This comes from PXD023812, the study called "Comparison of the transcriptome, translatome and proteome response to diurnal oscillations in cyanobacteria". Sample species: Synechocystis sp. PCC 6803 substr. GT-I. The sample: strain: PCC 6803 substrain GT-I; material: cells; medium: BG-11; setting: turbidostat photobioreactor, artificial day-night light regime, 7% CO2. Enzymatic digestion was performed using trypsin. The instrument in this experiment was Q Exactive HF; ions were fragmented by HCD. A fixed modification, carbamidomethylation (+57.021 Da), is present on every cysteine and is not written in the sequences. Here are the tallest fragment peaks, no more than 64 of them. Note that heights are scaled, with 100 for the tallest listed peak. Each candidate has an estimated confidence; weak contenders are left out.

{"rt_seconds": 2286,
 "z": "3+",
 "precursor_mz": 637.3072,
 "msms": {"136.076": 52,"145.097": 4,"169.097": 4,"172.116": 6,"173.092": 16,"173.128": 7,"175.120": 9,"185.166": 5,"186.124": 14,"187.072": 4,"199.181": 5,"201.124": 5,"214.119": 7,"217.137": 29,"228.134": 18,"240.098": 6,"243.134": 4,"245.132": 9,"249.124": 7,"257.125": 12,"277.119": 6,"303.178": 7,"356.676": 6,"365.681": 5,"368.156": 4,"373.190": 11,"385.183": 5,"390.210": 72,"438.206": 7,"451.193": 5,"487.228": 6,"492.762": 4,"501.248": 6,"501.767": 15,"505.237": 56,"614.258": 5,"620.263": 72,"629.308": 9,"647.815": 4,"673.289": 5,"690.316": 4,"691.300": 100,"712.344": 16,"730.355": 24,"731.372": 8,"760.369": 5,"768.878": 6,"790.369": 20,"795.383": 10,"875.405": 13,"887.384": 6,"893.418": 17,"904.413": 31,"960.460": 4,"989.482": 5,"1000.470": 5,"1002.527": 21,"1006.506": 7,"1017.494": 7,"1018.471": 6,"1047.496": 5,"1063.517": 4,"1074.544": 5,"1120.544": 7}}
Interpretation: MIQQQTYLNVADN[+0.9840]SGAR - very high, 99%
Chemical formula: C79H128N24O29S | Calculated monoisotopic mass: 1908.9000 Da | Mass error: -0.1 ppm | Matched intensity: 76% | Bond coverage: 14 of 16 | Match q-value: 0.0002 | Protein: Large ribosomal subunit protein uL14 (rplN, P73310) | Position in protein: 1-17 | Taxon: Synechocystis sp.
Peak labels: y1 (175.120) | y3 (303.178) | y4 (390.210) | y5 (505.237) | y6 (620.263) | y7 (691.300) | y8 (790.369) | y9 (904.413) | y10 (1017.494) | b2 (245.132) | b3 (373.190) | b4 (501.248) | b5 (629.308) | b6 (730.355) | b7 (893.418) | b8 (1006.506) | b9 (1120.544) | y5-H2O (487.228) | y7-H2O (673.289) | y9-NH3 (887.384) | y10-NH3 (1000.470) | b6-H2O (712.344) | b7-H2O (875.405) | b8-NH3 (989.482) | a2 (217.137) | internal NV-CO (186.124) | internal AD (187.072) | internal NV (214.119) | internal LN (228.134) | internal QQ (257.125) | internal QQQ (385.183) | Y immonium (136.076)